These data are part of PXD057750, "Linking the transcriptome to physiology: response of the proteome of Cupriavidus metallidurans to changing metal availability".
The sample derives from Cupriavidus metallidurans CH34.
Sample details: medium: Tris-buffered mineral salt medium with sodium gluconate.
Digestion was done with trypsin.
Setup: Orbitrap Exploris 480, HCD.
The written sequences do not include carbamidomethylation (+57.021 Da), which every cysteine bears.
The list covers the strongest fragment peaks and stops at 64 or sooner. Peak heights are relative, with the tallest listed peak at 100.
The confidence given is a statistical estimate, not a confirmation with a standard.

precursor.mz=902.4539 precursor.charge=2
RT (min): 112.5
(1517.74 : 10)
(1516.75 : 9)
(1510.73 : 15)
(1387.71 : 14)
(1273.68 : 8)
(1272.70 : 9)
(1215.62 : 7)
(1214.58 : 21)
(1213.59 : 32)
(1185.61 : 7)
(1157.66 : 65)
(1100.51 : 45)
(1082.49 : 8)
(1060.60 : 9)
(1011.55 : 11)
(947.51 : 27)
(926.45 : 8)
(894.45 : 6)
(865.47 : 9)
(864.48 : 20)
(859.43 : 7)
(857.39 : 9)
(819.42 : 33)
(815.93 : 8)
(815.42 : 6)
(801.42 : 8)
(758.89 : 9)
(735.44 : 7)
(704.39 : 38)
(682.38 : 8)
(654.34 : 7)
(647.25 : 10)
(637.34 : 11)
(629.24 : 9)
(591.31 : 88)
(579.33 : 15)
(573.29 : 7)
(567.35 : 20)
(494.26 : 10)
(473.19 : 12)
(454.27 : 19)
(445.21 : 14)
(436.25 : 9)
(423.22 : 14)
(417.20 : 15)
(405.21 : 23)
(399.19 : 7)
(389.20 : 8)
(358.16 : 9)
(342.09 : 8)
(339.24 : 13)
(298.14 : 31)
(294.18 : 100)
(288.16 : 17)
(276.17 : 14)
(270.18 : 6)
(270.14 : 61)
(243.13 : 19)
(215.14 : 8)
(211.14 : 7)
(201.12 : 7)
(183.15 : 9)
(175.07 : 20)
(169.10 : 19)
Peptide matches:
1) SSLEDDPLKDLPAEFK - secure
Modified residues: none
Formula: C80H126N18O29
Monoisotopic mass: 1802.8938 Da
Share of listed intensity explained: 82%
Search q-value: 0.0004
Precursor neutral mass: 1802.893 Da
Order not shown by the fragments: F15-K16
Annotated peaks:
(1517.74 : 10) ?
(1516.75 : 9) y13
(1510.73 : 15) b14
(1387.71 : 14) y12
(1273.68 : 8) ?
(1272.70 : 9) y11
(1215.62 : 7) ?
(1214.58 : 21) ?
(1213.59 : 32) b11
(1185.61 : 7) a11
(1157.66 : 65) y10
(1100.51 : 45) b10
(1082.49 : 8) b10-H2O
(1060.60 : 9) y9
(1011.55 : 11) ?
(947.51 : 27) y8
(926.45 : 8) ?
(894.45 : 6) ?
(865.47 : 9) ?
(864.48 : 20) ?
(859.43 : 7) ?
(857.39 : 9) b8
(819.42 : 33) y7
(815.93 : 8) y14 2+ M+1
(815.42 : 6) y14 2+
(801.42 : 8) ?
(758.89 : 9) y13 2+
(735.44 : 7) ?
(704.39 : 38) y6
(682.38 : 8) ?
(654.34 : 7) ?
(647.25 : 10) b6
(637.34 : 11) ?
(629.24 : 9) b6-H2O
(591.31 : 88) y5
(579.33 : 15) y10 2+
(573.29 : 7) ?
(567.35 : 20) internal-PLKDL
(494.26 : 10) y4
(473.19 : 12) internal-LEDD
(454.27 : 19) internal-DPLK
(445.21 : 14) internal-PAEF
(436.25 : 9) ?
(423.22 : 14) y3
(417.20 : 15) ?
(405.21 : 23) y3-H2O
(399.19 : 7) b4-H2O
(389.20 : 8) ?
(358.16 : 9) internal-LED
(342.09 : 8) ?
(339.24 : 13) internal-PLK
(298.14 : 31) internal-PAE
(294.18 : 100) y2
(288.16 : 17) b3
(276.17 : 14) y2-H2O
(270.18 : 6) ?
(270.14 : 61) b3-H2O
(243.13 : 19) internal-LE
(215.14 : 8) internal-LE-CO
(211.14 : 7) internal-PL
(201.12 : 7) internal-SL
(183.15 : 9) internal-PL-CO
(175.07 : 20) b2
(169.10 : 19) internal-PA